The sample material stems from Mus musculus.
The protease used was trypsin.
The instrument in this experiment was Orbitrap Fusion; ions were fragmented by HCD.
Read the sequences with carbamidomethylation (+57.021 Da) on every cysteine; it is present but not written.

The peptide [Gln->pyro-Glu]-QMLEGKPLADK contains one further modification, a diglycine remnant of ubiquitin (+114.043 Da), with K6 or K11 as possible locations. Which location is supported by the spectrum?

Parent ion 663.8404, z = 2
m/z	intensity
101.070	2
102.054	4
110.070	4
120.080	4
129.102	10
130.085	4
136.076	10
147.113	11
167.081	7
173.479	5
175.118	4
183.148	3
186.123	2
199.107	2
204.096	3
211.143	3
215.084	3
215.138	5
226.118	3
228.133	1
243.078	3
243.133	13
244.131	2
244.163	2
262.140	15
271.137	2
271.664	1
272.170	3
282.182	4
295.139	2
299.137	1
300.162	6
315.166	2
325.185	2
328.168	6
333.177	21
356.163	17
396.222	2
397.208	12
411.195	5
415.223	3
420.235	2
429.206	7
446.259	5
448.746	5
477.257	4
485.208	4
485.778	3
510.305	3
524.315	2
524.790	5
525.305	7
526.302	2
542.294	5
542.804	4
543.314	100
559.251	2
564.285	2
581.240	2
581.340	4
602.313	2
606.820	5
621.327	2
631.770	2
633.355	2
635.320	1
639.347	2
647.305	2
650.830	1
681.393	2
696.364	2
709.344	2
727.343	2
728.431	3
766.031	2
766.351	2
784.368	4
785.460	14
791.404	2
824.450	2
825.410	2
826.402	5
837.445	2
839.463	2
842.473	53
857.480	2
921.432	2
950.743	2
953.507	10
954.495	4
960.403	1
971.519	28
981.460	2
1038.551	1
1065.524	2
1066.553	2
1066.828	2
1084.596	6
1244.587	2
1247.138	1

Modified at K6: [Gln->pyro-Glu]-QMLEGK[GG]PLADK. There is a fit between y2 at 262.140, y3 at 333.177 and y5 at 543.314 and K6, and none between y2 at 262.140, y3 at 333.177 and y5 at 543.314 and K11.

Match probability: 99%
Fragment annotation: immonium Q = 101.070 | immonium E = 102.054 | y1-18 = 129.102 | y1-17 = 130.085 | y1 = 147.113 | int(PL-28) = 183.148 | int(PL) = 211.143 | a2 = 215.084 | int(LE-28) = 215.138 | b2 = 243.078 | int(LE) = 243.133 | y2-18 = 244.131 | y2 = 262.140 | int(PLA) = 282.182 | y3-18 = 315.166 | a3 = 328.168 | y3 = 333.177 | b3 = 356.163 | int(PLAD) = 397.208 | int(EGK[GG]) = 429.206 | y4 = 446.259 | y8-18^2+ = 477.257 | b4 = 485.208 | int(GK[GG]PL) = 510.305 | y5-18 = 525.305 | int(LEGK[GG]) = 542.294 | y9^2+ = 542.804 | y5 = 543.314 | b6-18 = 766.351 | b6 = 784.368 | y6 = 785.460 | y7-18 = 824.450 | y7 = 842.473 | y8-18 = 953.507 | y8-17 = 954.495 | y8 = 971.519 | b9 = 1065.524 | y9 = 1084.596